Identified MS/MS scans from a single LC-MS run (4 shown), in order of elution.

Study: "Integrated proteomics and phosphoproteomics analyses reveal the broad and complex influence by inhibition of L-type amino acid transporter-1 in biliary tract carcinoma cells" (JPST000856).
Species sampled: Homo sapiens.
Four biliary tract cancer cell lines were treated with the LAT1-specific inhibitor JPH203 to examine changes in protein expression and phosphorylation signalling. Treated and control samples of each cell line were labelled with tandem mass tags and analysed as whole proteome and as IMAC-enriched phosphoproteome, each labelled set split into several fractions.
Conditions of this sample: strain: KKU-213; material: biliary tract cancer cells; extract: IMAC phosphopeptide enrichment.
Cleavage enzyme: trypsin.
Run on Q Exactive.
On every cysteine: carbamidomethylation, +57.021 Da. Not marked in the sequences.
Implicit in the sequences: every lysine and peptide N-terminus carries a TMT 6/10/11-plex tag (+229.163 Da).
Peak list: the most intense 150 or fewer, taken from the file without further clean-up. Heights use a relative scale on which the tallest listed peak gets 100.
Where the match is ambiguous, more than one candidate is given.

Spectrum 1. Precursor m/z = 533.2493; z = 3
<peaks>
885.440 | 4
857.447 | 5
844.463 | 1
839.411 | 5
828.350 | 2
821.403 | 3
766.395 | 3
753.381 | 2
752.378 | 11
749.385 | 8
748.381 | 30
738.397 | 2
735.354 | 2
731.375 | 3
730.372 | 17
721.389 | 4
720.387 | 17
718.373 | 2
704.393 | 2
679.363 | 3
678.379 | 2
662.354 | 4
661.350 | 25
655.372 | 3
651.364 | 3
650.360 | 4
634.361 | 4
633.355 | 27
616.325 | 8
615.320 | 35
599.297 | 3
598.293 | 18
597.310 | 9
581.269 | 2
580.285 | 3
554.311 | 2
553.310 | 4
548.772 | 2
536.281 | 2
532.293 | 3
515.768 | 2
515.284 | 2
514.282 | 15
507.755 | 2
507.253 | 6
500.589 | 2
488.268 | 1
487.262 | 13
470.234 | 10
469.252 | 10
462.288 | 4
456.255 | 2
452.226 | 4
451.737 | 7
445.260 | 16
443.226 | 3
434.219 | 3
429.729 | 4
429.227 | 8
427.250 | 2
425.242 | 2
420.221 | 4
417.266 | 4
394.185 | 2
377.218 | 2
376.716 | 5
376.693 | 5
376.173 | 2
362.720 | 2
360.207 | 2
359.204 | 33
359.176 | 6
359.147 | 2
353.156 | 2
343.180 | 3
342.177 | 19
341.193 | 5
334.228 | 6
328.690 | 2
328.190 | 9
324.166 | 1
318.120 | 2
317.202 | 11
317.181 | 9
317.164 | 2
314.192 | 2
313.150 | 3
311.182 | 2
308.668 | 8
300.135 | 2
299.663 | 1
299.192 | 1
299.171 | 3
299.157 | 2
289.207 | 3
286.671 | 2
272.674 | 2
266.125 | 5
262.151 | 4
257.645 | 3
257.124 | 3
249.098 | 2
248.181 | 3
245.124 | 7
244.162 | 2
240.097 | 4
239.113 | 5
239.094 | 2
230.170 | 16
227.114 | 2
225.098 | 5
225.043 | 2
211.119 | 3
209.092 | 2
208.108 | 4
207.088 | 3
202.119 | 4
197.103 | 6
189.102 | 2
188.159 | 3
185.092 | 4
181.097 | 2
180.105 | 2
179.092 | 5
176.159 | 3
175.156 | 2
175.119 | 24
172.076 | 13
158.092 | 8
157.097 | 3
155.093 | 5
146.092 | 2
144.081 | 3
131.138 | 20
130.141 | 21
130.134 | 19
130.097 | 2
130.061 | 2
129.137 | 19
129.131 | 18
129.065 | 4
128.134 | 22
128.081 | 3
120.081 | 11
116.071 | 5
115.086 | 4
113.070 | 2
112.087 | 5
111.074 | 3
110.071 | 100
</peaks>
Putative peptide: SQS(ph)FSHQQPSR
How sure: 98%
Other candidates: -
Marked peaks:
m/z 110.07: imm(H)
m/z 615.32: y_5
m/z 359.20: y_3
m/z 748.38: b_5-H3PO4
m/z 661.35: b_4-H3PO4
m/z 175.12: y_1
m/z 128.13: tag reporter
m/z 130.14: tag reporter
m/z 131.14: tag reporter
m/z 130.13: tag reporter
m/z 129.14: tag reporter
m/z 342.18: y_3-NH3
m/z 598.29: y_5-NH3
m/z 129.13: tag reporter
m/z 445.26: b_2
m/z 230.17: whole tag
m/z 514.28: b_3-H3PO4
m/z 487.26: y_4
m/z 120.08: imm(F)
m/z 317.20: b_1
m/z 752.38: y_6
m/z 469.25: y_4-H2O
m/z 470.23: y_4-NH3
m/z 597.31: y_5-H2O
m/z 749.39: b_5-H3PO4 isotope
m/z 158.09: y_1-NH3
m/z 616.33: y_5 isotope
m/z 245.12: y_2-NH3
m/z 507.25: b_7-H3PO4^2+
m/z 197.10: SH-CO internal
m/z 112.09: imm(R-NH3)
m/z 266.13: HQ internal
m/z 341.19: y_3-H2O
m/z 376.69: y_6^2+
m/z 225.10: SH internal
m/z 839.41: y_7
m/z 262.15: y_2
m/z 185.09: PS internal
m/z 662.35: b_4-H3PO4 isotope
m/z 417.27: a_2
m/z 885.44: b_6-H3PO4
m/z 443.23: b_6-H3PO4^2+
m/z 289.21: a_1
m/z 599.30: y_5-NH3 isotope
m/z 111.07: imm(H) isotope
m/z 157.10: PS-CO internal
m/z 257.12: QQ internal
m/z 821.40: y_7-H2O
m/z 343.18: y_3-NH3 isotope
m/z 207.09: SH-H2O internal
m/z 313.15: QPS internal
m/z 394.19: HQQ internal
m/z 360.21: y_3 isotope
m/z 500.59: p-H3PO4^3+
m/z 427.25: b_2-H2O
m/z 735.35: y_6-NH3
m/z 299.16: y_5-H2O^2+
m/z 507.76: b_7-H3PO4^2+ isotope
m/z 515.28: b_3-H3PO4 isotope
m/z 828.35: b_5-H2O
m/z 180.11: y_3^2+
m/z 353.16: SHQ internal
m/z 753.38: y_6 isotope
m/z 488.27: y_4 isotope

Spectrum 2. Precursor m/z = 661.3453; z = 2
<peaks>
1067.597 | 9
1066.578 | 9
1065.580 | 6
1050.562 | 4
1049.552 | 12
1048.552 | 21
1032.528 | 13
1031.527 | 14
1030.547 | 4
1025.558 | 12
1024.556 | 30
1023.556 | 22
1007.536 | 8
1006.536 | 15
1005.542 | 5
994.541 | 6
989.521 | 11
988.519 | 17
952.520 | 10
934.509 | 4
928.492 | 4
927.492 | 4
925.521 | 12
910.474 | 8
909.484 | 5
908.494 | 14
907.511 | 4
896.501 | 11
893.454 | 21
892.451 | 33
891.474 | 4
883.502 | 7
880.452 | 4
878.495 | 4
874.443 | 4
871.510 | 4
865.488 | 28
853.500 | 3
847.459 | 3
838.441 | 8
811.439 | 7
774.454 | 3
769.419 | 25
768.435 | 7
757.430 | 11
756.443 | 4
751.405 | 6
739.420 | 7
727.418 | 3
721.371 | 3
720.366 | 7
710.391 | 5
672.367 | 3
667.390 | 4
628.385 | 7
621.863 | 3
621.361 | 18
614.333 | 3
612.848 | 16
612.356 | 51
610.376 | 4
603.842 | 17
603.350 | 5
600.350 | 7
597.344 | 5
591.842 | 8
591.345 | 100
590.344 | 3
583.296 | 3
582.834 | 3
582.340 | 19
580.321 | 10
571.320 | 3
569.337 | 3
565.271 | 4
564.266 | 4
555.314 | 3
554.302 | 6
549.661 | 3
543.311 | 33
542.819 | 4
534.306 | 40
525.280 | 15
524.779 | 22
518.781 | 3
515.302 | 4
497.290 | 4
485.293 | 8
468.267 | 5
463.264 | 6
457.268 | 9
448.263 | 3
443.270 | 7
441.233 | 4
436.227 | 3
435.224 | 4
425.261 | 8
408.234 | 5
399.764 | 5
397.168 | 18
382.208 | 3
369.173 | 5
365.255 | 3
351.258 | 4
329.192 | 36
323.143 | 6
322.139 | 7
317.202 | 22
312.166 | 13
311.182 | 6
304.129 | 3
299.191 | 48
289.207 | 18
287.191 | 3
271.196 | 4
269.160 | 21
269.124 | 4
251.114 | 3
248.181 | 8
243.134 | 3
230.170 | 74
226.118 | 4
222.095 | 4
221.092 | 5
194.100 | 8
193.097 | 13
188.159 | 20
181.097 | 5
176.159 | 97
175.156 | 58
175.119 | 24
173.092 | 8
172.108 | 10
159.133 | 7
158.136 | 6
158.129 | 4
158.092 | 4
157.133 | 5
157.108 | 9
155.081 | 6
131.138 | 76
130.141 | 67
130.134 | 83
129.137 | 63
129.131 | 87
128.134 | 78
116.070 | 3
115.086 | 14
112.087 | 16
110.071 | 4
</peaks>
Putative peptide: S(ph)RPRGFHR
How sure: 90%
Other candidates: -
Marked peaks:
m/z 129.13: tag reporter
m/z 130.13: tag reporter
m/z 128.13: tag reporter
m/z 131.14: tag reporter
m/z 230.17: whole tag
m/z 130.14: tag reporter
m/z 129.14: tag reporter
m/z 612.36: p-H3PO4^2+
m/z 769.42: y_6
m/z 175.12: y_1
m/z 397.17: b_1
m/z 112.09: imm(R-NH3)
m/z 908.49: y_7-NH3
m/z 925.52: y_7
m/z 157.11: y_1-H2O
m/z 463.26: y_7^2+
m/z 369.17: a_1
m/z 158.09: y_1-NH3
m/z 110.07: imm(H)
m/z 441.23: y_3-H2O
m/z 672.37: y_5

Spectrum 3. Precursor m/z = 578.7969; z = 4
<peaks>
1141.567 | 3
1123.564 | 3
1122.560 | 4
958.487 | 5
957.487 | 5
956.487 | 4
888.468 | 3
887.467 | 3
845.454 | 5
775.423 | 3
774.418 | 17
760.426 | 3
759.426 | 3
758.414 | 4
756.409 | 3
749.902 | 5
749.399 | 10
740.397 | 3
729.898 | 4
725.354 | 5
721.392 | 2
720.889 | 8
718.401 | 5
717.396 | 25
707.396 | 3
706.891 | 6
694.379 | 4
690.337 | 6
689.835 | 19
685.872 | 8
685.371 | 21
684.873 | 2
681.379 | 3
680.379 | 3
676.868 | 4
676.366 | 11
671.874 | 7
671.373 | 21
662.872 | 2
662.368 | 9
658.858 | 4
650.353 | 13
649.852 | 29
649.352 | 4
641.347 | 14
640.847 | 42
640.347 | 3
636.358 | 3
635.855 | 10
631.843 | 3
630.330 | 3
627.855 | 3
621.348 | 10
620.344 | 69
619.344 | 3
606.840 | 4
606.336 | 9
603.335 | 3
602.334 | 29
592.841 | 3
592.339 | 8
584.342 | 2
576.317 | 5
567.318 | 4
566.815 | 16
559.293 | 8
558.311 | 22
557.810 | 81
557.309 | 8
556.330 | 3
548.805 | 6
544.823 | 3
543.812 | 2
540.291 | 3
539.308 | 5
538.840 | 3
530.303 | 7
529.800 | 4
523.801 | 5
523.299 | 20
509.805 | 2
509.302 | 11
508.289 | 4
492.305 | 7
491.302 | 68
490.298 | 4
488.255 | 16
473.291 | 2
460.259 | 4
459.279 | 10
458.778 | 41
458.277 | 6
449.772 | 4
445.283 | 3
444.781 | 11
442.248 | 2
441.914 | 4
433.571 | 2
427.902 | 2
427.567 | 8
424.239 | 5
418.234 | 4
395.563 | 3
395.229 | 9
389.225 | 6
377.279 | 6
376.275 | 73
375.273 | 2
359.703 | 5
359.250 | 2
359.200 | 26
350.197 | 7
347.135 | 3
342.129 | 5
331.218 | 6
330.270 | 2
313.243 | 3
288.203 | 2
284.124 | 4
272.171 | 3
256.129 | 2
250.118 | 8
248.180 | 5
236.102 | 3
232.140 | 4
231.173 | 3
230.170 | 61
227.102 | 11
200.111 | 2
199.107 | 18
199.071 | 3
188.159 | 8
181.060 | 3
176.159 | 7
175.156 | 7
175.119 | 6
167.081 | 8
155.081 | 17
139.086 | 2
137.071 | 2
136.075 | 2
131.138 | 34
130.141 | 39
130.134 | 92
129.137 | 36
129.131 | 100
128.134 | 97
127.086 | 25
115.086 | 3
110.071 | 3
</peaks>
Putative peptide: EEAKES(ph)PSAAGPEDK
How sure: 98%
Other candidates: -
Marked peaks:
m/z 129.13: tag reporter
m/z 128.13: tag reporter
m/z 130.13: tag reporter
m/z 557.81: b_6-H3PO4^2+
m/z 376.28: y_1
m/z 620.34: y_3
m/z 491.30: y_2
m/z 230.17: whole tag
m/z 458.78: b_4^2+
m/z 130.14: tag reporter
m/z 129.14: tag reporter
m/z 131.14: tag reporter
m/z 602.33: y_3-H2O
m/z 649.85: b_8-H3PO4^2+
m/z 359.20: y_4^2+
m/z 717.40: y_4
m/z 127.09: GP-CO internal
m/z 558.31: b_6-H3PO4^2+ isotope
m/z 685.37: b_9-H3PO4^2+
m/z 523.30: b_5^2+
m/z 689.84: b_8-H2O^2+
m/z 199.11: PE-CO internal
m/z 774.42: y_5
m/z 155.08: GP internal
m/z 488.26: b_2
m/z 650.35: b_8-H3PO4^2+ isotope
m/z 227.10: PE internal
m/z 749.40: b_11-H3PO4^2+
m/z 621.35: y_3 isotope
m/z 459.28: b_4^2+ isotope
m/z 606.34: b_7-H3PO4^2+
m/z 559.29: b_3
m/z 720.89: b_10-H3PO4^2+
m/z 685.87: b_9-H3PO4^2+ isotope
m/z 492.31: y_2 isotope
m/z 350.20: y_4-H2O^2+
m/z 377.28: y_1 isotope
m/z 331.22: a_1
m/z 690.34: b_8-H2O^2+ isotope
m/z 845.45: y_6
m/z 749.90: b_11-H3PO4^2+ isotope
m/z 725.35: b_9-H2O^2+
m/z 359.70: y_4^2+ isotope
m/z 718.40: y_4 isotope
m/z 342.13: PED internal
m/z 523.80: b_5^2+ isotope
m/z 284.12: GPE internal
m/z 606.84: b_7-H3PO4^2+ isotope
m/z 460.26: a_2
m/z 449.77: b_4-H2O^2+
m/z 603.34: y_3-H2O isotope
m/z 775.42: y_5 isotope
m/z 231.17: whole tag isotope
m/z 756.41: y_5-H2O
m/z 721.39: b_10-H3PO4^2+ isotope
m/z 473.29: y_2-H2O
m/z 256.13: PSA internal
m/z 359.25: y_1-NH3
m/z 200.11: PE-CO internal isotope

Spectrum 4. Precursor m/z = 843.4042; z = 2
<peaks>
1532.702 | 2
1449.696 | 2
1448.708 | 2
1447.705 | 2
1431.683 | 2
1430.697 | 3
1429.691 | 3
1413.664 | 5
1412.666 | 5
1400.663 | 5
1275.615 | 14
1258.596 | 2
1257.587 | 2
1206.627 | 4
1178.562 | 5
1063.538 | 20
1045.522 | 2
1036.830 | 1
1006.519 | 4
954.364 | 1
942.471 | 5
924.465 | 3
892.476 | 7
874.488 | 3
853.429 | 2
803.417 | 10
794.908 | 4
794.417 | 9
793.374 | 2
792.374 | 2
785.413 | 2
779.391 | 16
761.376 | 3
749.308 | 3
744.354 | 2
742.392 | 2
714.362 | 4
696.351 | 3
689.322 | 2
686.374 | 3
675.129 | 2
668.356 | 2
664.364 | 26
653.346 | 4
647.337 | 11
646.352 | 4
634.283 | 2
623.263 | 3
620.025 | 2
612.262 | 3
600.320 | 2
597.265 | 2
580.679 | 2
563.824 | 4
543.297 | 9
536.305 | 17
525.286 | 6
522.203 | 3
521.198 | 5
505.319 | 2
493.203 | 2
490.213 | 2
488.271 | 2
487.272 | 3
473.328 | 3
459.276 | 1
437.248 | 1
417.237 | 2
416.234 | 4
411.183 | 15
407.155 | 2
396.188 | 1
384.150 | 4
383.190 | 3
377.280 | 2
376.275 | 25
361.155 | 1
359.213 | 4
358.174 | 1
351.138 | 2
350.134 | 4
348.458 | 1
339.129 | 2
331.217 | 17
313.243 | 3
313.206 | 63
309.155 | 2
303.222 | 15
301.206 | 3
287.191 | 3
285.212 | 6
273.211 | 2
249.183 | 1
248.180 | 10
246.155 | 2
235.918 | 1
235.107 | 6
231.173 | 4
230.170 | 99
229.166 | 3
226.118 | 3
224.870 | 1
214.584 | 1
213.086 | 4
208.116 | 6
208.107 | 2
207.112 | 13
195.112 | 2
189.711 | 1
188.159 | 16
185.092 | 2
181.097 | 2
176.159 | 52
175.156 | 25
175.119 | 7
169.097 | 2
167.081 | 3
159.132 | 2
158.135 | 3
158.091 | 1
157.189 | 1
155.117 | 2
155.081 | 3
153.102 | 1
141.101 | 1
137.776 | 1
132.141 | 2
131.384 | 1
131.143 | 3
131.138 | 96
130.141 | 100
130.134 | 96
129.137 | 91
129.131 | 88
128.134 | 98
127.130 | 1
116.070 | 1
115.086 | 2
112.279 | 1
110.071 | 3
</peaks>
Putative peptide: T(ph)PDGNLDQCK
How sure: 99%
Other candidates: -
Marked peaks:
m/z 130.14: tag reporter
m/z 230.17: whole tag
m/z 128.13: tag reporter
m/z 130.13: tag reporter
m/z 131.14: tag reporter
m/z 129.14: tag reporter
m/z 129.13: tag reporter
m/z 664.36: y_3
m/z 376.28: y_1
m/z 1063.54: y_7
m/z 536.31: y_2
m/z 779.39: y_4
m/z 411.18: b_1
m/z 1275.62: y_9
m/z 647.34: y_3-NH3
m/z 794.42: p-H3PO4^2+
m/z 892.48: y_5
m/z 525.29: b_3-H3PO4
m/z 1178.56: y_8
m/z 1006.52: y_6
m/z 231.17: whole tag isotope
m/z 646.35: y_3-H2O
m/z 384.15: PDGN internal
m/z 131.14: tag reporter
m/z 623.26: b_3
m/z 761.38: y_4-H2O
m/z 924.47: b_7-H3PO4
m/z 696.35: b_5-H3PO4
m/z 383.19: a_1
m/z 612.26: PDGNLD internal
m/z 377.28: y_1 isotope
m/z 1045.52: y_7-H2O
m/z 132.14: tag reporter isotope
m/z 127.13: tag reporter